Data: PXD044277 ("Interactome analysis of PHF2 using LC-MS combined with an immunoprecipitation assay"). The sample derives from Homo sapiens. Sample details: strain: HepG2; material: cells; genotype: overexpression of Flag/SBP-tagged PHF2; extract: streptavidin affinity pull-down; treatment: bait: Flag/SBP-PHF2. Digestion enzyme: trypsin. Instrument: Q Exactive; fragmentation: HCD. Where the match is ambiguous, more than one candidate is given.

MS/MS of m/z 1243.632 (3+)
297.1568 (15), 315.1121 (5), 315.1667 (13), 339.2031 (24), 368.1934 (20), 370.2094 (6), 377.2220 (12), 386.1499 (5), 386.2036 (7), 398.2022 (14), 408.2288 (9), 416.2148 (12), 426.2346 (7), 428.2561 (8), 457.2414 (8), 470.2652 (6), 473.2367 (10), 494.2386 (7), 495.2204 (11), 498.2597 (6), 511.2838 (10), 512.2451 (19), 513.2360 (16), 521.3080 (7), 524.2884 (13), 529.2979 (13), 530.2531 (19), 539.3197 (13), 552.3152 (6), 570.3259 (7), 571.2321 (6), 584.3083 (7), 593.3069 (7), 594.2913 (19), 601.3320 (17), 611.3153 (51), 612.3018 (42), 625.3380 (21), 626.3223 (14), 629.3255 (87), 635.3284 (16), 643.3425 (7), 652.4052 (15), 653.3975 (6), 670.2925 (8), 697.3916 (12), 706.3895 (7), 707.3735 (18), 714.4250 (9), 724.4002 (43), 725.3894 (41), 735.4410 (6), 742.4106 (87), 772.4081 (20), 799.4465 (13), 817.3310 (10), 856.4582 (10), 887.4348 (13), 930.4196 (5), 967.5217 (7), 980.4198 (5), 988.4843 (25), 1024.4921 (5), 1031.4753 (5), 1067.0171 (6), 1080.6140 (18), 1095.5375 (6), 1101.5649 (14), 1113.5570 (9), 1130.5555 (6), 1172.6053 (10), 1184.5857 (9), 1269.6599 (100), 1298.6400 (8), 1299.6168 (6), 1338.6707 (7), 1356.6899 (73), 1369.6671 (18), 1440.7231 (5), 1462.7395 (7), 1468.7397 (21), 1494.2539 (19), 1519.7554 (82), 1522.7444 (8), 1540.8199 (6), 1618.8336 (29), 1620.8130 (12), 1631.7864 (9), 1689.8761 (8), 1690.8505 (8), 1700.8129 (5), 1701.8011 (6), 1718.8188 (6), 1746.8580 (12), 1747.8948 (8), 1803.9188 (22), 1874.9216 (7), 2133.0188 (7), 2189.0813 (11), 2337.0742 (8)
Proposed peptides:
* NVTASGVIPQISLIM(ox)GPC(cam)AGGAVYSPALTDFTFMVK, 0.99
Modifications: oxidation on M15 and carbamidomethylation on C18 | Calculated mass: 3727.8664 Da | Share of listed intensity explained: 69% | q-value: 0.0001 | From protein: Propionyl-CoA carboxylase beta chain, mitochondrial (PCCB, P05166) | Position in protein: 183-218 | Taxon: Homo sapiens | Measured neutral mass: 3727.874 Da | Order taken from the database: N1-T3, P9-Q10, S12-C18, M34-K36
Peak labels:
ion	m/z
y11	1269.6599
b7	629.3255
b8	742.4106
y13	1519.7554
y12	1356.6899
b7-H2O	611.3153
b8-H2O	724.4002
b7-NH3	612.3018
b8-NH3	725.3894
y14	1618.8336
y8	988.4843
internal IPQ	339.2031
y17	1803.9188
y5	625.3380
b4-H2O	368.1934
y6	772.4081
b6	530.2531
y28(2+)	1494.2539
b6-H2O	512.2451
b11	1080.6140
a7	601.3320
b6-NH3	513.2360
y11(2+)	635.3284
internal PQISLI	652.4052
b3-H2O	297.1568
y11-H2O(2+)	626.3223
y9	1101.5649
y7	887.4348
internal PQISL	539.3197
y4	524.2884
b3	315.1667
y3	377.2220
b5	473.2367
y10	1172.6053
y15	1689.8761
internal PQIS	426.2346
b10	967.5217
y18	1874.9216
y12-H2O	1338.6707
b4	386.2036
internal PALTD	498.2597
internal GPC(cam)A	386.1499
internal GPC(cam)	315.1121